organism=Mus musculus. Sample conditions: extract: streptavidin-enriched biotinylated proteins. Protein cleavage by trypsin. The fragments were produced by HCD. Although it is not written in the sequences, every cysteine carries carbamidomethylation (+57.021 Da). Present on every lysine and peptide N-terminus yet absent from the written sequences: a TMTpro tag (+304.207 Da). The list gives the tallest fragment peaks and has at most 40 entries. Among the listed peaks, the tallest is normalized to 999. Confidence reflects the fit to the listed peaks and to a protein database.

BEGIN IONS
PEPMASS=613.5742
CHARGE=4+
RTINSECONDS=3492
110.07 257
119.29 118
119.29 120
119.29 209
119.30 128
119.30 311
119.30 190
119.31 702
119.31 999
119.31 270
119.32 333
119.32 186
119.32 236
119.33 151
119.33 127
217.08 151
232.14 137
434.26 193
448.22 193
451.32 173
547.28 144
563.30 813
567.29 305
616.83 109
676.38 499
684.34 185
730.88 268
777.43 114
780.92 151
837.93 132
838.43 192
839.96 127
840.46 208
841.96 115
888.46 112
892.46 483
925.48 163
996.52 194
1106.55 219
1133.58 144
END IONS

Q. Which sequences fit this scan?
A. EEITDVDLVHAQIHVSEGR, 0.99

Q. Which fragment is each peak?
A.
imm(H)	110.07
internal TD	217.08
y2	232.14
b1	434.26
y4	448.22
y5	547.28
b2	563.30
y10²⁺	567.29
y11²⁺	616.83
b3	676.38
y6	684.34
y13²⁺	730.88
b4	777.43
y15²⁺	837.93
y15²⁺ 13C	838.43
y16²⁺	888.46
b5	892.46
y8	925.48
y9	996.52
b7	1106.55
y10	1133.58

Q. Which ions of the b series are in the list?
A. b1, b2, b3, b4, b5 and b7.

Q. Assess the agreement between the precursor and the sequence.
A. Expected m/z 613.5754; deviation -2.0 ppm.